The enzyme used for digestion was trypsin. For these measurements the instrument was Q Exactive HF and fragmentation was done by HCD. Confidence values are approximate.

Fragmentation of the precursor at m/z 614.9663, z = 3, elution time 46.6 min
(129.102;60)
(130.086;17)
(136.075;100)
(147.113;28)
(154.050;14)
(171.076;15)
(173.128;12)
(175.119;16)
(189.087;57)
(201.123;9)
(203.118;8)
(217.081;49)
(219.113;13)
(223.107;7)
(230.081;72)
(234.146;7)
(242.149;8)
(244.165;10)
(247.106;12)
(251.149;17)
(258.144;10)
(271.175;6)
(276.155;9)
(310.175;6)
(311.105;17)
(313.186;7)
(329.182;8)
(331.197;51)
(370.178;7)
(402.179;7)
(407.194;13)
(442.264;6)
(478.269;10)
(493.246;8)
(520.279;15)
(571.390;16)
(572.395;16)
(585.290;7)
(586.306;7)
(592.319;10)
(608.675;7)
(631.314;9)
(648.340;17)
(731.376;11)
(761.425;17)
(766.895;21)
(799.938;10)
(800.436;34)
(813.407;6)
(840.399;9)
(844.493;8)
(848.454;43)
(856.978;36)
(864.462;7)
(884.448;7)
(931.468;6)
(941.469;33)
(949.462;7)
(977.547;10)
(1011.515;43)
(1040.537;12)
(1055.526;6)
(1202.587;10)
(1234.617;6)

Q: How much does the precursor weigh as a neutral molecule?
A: Take the m/z, subtract 1.00728, multiply what remains by 3, and you get 1841.877 Da.

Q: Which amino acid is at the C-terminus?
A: Lysine, i.e. K.

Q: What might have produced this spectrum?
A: YM[Oxidation]AGGIGHVGATSFFPSK (confidence 99%)

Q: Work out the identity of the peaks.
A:
129.102,y1-H2O
130.086,y1-NH3
136.075,imm Y
147.113,y1
234.146,y2
247.106,b2-CH4SO
311.105,b2
313.186,y3-H2O
329.182,VGAT internal
331.197,y3
402.179,b8 2+
407.194,ATSF internal
478.269,y4
731.376,y15 2+
766.895,y16 2+
813.407,y7
884.448,y8
941.469,y9
1040.537,y10
1234.617,y12

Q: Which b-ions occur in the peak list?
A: b2 and b8.